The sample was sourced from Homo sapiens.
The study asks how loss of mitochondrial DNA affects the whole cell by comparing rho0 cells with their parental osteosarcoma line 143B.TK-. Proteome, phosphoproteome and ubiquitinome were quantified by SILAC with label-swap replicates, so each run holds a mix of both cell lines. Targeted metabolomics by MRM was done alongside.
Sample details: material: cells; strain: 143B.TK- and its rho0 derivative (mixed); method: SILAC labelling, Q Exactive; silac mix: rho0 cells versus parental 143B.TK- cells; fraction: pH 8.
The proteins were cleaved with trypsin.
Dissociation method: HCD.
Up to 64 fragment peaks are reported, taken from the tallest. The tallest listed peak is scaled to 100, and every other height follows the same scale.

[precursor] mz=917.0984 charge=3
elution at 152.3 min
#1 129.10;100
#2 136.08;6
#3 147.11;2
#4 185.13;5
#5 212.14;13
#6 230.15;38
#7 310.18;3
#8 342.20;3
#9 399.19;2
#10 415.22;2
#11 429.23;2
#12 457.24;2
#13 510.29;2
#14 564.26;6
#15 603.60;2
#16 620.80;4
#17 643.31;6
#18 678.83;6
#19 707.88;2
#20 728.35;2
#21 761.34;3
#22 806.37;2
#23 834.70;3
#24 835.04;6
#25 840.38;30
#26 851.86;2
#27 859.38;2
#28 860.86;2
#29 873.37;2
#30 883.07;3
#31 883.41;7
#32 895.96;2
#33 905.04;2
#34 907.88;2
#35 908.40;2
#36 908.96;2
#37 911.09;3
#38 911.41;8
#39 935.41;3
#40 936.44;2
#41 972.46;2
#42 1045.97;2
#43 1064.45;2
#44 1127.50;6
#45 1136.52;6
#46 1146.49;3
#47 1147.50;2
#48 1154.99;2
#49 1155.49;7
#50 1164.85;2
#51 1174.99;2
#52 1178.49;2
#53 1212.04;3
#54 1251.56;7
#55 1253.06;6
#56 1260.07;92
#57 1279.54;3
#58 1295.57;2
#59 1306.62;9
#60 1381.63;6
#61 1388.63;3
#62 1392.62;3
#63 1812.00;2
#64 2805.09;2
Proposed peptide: TKPIWTRN(+0.98)TEDITQEEYGEFYK (80%) / TKPIWTRNTEDITQ(+0.98)EEYGEFYK (10%)
The site of the modification is ambiguous.
Protein: Putative heat shock protein HSP 90-beta 2 (HSP90AB2P, Q58FF8) | Location: 207-228 | Taxon: Homo sapiens | Precursor neutral mass: 2748.273 Da
Assigned peaks (first sequence):
| m/z | ion |
|---|---|
| 147.11 | y1+ |
| 310.18 | y2+ |
| 457.24 | y3+ |
| 643.31 | y5+ |
| 806.37 | y6+ |
| 935.41 | y7+ |
| 1064.45 | y8+ |
| 761.34 | y12++ |
| 230.15 | b2+ |
| 972.46 | b16++ |
| 129.10 | y1-H2O+ |
| 1388.63 | y11-H2O+ |
| 212.14 | b2-H2O+ |
| 911.09 | precursor-H2O+++ |
| 136.08 | Imm-Y |